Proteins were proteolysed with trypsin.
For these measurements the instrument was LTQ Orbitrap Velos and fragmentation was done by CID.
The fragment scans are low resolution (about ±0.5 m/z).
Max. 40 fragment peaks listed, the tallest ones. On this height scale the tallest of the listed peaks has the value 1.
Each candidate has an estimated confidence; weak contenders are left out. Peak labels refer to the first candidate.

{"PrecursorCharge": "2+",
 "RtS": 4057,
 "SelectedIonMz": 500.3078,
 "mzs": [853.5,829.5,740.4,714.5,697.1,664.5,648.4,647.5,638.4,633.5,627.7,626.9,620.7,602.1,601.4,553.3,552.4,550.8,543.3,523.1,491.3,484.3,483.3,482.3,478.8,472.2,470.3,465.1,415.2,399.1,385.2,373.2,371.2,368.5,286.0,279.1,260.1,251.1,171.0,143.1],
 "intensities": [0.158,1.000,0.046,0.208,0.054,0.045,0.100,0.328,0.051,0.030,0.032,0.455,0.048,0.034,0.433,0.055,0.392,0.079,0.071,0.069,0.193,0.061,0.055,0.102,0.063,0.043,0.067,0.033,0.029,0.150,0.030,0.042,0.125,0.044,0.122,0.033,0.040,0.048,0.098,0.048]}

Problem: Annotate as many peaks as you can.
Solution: y2 260.1 | y3 373.2 | y5 601.4 | y6 714.5 | y7 829.5 | y7^2 415.2 | b2 171.0 | b3 286.0 | b4 399.1 | b7 740.4 | b8 853.5 | y4-H2O 484.3 | a2 143.1 | a4 371.2 | a5 470.3 | parent-H2O^2 491.3

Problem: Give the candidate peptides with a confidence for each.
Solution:
  GIDIVELLK: almost certain

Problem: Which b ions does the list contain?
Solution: b2, b3, b4, b7 and b8.

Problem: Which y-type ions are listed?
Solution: y2, y3, y5, y6 and y7.

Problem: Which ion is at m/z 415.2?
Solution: The identity of the m/z 415.2 peak is y7^2: the last 7 residues (DIVELLK), charge 2+.

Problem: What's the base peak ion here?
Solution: The peak at m/z 829.5 is y7: the last 7 residues (DIVELLK), charge 1+.